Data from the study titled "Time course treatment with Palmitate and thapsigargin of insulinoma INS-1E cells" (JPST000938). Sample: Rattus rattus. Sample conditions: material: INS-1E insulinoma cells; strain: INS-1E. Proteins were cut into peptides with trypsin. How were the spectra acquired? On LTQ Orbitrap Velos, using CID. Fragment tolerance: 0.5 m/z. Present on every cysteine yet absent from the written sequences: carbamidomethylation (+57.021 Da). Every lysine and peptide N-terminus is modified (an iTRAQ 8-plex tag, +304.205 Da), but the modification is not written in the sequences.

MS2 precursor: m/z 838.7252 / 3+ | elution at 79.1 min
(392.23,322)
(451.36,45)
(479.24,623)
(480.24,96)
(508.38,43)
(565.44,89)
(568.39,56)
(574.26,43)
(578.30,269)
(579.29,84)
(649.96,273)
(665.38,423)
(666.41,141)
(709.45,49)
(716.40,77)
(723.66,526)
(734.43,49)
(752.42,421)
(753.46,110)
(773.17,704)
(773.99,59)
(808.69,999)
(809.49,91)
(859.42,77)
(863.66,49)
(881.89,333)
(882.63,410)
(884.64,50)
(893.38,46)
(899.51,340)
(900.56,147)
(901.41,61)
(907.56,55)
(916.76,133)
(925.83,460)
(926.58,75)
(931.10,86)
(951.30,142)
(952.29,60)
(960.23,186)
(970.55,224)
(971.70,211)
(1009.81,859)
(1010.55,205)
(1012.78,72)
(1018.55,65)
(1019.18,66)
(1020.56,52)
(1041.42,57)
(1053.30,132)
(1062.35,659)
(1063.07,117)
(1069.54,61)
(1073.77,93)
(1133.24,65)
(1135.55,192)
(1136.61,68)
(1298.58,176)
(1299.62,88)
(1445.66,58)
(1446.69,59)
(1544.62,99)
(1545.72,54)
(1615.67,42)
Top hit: EACP(+15.99)ELDYFVAFSSVSCGR
Reliability: 0.70
Identified fragments:
b11++ 808.69
b15-H2O++ 1009.81
b10++ 773.17
b16++ 1062.35
y4+ 479.24
b9++ 723.66
b13++ or y16++ 925.83
y6+ or b3+ 665.38
y7+ 752.42
y8+ 899.51
b12++ 881.89
y3+ 392.23
b8++ 649.96
y5+ 578.30
y9+ 970.55
b7+ 1135.55
b14-H2O++ 960.23
b8+ 1298.58
y8+ M+1 900.56
b13-H2O++ or y16-H2O++ 916.76
b16-H2O++ 1053.30
y7+ M+1 753.46
y4+ M+1 480.24
b8+ M+1 1299.62
y5+ M+1 579.29
b7+ M+1 1136.61
b17-H2O++ 1133.24
b15++ 1018.55
y10+ 1069.54
b9+ M+1 1446.69
b9+ 1445.66
b5+ 907.56
b6+ 1020.56
y7-H2O+ 734.43
b11+ 1615.67